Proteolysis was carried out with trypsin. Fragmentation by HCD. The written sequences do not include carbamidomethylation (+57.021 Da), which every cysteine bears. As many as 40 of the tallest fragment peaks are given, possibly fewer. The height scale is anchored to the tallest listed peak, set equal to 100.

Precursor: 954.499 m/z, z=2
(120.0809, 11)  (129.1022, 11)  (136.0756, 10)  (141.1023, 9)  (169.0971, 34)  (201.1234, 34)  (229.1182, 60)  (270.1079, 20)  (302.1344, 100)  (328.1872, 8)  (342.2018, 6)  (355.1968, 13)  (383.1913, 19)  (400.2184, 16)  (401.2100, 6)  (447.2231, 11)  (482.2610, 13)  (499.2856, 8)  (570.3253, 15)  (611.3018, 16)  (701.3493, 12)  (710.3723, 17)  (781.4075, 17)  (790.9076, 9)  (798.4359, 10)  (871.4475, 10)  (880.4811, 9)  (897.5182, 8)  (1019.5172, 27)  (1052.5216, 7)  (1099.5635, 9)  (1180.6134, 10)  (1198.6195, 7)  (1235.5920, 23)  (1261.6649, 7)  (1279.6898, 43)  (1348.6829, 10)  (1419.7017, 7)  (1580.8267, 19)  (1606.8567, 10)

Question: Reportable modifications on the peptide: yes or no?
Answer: No, nothing to report.

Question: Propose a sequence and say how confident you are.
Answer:
  DLVPGDIVEVAVGDKVPAD: confident

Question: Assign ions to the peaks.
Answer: 141.10 (internal PA-CO) | 169.10 (internal PA) | 201.12 (a2) | 229.12 (b2) | 270.11 (internal PGD) | 302.13 (y3) | 328.19 (b3) | 342.20 (internal IVE) | 383.19 (y4-H2O) | 400.22 (internal VGDK) | 401.21 (y4) | 482.26 (b5) | 611.30 (internal PGDIVE) | 701.35 (y7) | 710.37 (b7) | 790.91 (y16^2+) | 871.45 (y9) | 1099.56 (y11) | 1180.61 (y12-H2O) | 1198.62 (y12) | 1580.83 (y16) | 1606.86 (b16)

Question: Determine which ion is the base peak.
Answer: What appears at m/z 302.1344 is y3, namely the last 3 residues (PAD), charge 1+.